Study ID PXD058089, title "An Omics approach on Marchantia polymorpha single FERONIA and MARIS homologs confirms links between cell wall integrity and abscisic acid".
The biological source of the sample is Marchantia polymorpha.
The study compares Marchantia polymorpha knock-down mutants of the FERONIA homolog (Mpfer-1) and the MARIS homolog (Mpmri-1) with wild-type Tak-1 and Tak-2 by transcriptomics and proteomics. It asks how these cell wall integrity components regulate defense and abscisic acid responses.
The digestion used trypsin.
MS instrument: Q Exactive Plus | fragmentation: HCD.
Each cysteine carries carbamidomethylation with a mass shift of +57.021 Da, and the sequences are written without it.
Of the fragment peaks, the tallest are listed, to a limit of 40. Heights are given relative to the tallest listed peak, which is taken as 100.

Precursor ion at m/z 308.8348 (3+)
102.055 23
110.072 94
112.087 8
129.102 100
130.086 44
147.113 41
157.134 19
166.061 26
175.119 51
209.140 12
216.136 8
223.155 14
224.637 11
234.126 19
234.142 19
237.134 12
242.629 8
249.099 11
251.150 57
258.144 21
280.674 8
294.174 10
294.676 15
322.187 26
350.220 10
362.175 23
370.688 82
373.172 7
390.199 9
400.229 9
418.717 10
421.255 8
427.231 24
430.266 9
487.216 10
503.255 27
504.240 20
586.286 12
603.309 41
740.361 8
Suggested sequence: ALHVNNEK, 99%
PTMs: none
Molecular formula: C39H65N13O13
Calculated monoisotopic mass: 923.4825 Da
Precursor mass error: +0.1 ppm
Share of listed intensity explained: 75%
Species: Marchantia polymorpha
Measured neutral mass: 923.483 Da
What each peak is:
102.06: E immonium
110.07: H immonium
129.10: y1-H2O
130.09: y1-NH3
147.11: y1
157.13: a2
209.14: internal HV-CO
223.16: internal LH-CO
237.13: internal HV
251.15: internal LH
258.14: y2-H2O
322.19: b3
350.22: internal LHV
362.18: y6-NH3^2+
370.69: y6^2+
373.17: y3-NH3
390.20: y3
418.72: y7-NH3^2+
421.26: b4
427.23: y7^2+
487.22: y4-NH3
504.24: y4
586.29: y5-NH3
603.31: y5
740.36: y6